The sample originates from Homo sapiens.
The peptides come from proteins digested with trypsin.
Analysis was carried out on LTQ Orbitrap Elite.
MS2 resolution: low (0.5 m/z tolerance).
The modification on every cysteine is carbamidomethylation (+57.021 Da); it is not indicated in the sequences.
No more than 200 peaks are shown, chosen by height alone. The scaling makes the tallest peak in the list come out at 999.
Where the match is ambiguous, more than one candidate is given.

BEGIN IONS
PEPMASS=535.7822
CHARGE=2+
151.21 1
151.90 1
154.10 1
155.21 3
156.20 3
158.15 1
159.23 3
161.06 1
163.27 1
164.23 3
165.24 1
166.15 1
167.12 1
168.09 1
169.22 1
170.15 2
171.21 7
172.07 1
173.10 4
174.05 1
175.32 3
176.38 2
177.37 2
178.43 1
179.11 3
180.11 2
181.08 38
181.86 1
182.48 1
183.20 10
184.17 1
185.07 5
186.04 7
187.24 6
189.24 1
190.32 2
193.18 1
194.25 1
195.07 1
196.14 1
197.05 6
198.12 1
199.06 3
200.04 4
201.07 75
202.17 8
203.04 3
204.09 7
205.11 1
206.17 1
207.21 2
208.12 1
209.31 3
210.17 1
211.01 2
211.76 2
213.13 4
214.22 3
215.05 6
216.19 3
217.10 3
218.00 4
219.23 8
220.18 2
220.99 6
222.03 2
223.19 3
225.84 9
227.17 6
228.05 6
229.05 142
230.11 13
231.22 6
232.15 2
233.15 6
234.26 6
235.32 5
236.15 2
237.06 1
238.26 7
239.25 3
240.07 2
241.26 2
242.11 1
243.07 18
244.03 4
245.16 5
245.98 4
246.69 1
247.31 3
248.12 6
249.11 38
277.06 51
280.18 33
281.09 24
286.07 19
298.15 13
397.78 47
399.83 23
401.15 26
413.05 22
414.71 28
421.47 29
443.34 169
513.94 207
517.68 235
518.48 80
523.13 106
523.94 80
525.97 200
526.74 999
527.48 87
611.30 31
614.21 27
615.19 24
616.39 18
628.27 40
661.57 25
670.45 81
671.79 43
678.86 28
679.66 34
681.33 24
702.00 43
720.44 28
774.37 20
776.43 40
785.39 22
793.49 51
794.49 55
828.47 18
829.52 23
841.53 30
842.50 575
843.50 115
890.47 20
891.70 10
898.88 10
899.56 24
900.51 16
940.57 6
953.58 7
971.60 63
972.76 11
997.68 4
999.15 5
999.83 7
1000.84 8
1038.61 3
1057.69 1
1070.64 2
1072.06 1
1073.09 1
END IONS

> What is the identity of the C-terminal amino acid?
Residue: arginine (R).

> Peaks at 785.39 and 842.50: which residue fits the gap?
They sit 57.11 apart, and that matches glycine (G) (residue mass 57.02).

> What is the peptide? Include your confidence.
* VEGDNIYVR[Label:13C(6)] [high, 99%]

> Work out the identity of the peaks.
181.08 is y1, 201.07 is a2, 229.05 is b2, 280.18 is y2, 401.15 is b4, 443.34 is y3, 526.74 is precursor-H2O++, 611.30 is b6-NH3, 628.27 is b6, 670.45 is y5, 785.39 is y6, 842.50 is y7, 843.50 is y7 isotope, 890.47 is b8, 971.60 is y8, 972.76 is y8 isotope

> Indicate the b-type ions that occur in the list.
b2, b4, b6 and b8.

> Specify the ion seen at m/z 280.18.
That peak, m/z 280.18, is y2: the last 2 residues (VR), charge 1+.

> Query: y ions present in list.
y1, y2, y3, y5, y6, y7 and y8.

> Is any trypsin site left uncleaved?
None present.